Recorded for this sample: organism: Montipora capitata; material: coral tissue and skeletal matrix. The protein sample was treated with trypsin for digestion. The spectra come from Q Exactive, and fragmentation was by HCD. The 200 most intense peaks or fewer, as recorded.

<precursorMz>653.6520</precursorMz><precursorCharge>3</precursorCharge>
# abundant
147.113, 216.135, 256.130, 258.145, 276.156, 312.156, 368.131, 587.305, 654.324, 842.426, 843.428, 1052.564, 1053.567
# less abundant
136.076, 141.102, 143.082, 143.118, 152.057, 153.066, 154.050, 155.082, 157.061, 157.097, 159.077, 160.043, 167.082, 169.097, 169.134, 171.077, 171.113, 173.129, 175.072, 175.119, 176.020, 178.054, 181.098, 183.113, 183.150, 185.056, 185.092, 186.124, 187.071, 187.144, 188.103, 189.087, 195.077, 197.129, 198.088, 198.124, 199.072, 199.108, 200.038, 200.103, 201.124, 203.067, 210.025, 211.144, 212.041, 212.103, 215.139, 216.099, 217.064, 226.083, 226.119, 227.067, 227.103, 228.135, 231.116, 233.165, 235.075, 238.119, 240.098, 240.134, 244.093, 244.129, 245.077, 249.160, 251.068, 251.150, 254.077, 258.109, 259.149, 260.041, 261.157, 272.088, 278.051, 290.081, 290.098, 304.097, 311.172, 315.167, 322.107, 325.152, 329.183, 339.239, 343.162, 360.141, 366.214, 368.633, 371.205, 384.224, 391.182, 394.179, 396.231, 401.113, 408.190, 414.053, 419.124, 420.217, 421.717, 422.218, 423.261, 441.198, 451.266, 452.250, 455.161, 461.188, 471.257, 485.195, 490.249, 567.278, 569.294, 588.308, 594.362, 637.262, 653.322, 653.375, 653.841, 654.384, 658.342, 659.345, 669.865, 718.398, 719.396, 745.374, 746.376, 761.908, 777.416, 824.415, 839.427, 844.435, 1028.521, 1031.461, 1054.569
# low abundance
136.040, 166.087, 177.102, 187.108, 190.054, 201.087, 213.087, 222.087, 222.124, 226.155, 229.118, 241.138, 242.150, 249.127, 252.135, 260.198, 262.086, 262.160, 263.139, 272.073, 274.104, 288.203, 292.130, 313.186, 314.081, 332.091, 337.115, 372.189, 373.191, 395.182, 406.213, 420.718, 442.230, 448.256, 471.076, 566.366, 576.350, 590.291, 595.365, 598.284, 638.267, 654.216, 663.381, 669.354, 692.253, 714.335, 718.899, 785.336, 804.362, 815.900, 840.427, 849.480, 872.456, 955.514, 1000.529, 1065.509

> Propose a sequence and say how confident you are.
DSSM(ox)SPASKPLPSAPVDEK (99%)

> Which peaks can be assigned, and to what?
- y_1, 147.113
- a_2, 175.072
- b_2-H2O, 185.056
- b_2, 203.067
- SPA-H2O internal, 238.119
- SPA internal, 256.130
- y_2-H2O, 258.145
- y_2-H2O iso1, 259.149
- b_3-H2O, 272.088
- y_2, 276.156
- b_3, 290.098
- SSM(ox)-H2O internal, 304.097
- PVD internal, 312.156
- SKP internal, 313.186
- SSM(ox) internal, 322.107
- KPL internal, 339.239
- SPAS internal, 343.162
- y_7²⁺, 373.191
- PASK internal, 384.224
- y_3, 391.182
- b_4-H2O, 419.124
- y_8²⁺, 421.717
- y_8²⁺ iso1, 422.218
- PVDE internal, 441.198
- PSAPV internal, 452.250
- y_4, 490.249
- PSAPVD internal, 567.278
- y_5-H2O, 569.294
- y_5, 587.305
- y_5 iso1, 588.308
- PASKPL internal, 594.362
- PASKPL internal iso1, 595.365
- y_6, 658.342
- y_6 iso1, 659.345
- y_13²⁺, 669.865
- b_7, 692.253
- y_14²⁺, 718.398
- y_14²⁺ iso1, 718.899
- y_7, 745.374
- y_7 iso1, 746.376
- y_15²⁺, 761.908
- y_8-H2O, 824.415
- y_8, 842.426
- y_8 iso1, 843.428
- y_8 iso2, 844.435
- y_9, 955.514
- y_10, 1052.564
- y_10 iso1, 1053.567
- y_10 iso2, 1054.569

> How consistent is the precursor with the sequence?
By calculation the m/z is 653.6507, which means an error of +2.0 ppm.

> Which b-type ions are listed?
b2, b3 and b7.

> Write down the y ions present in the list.
y1, y2, y3, y4, y5, y6, y7, y8, y9, y10, y13, y14 and y15.

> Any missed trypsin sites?
None were missed.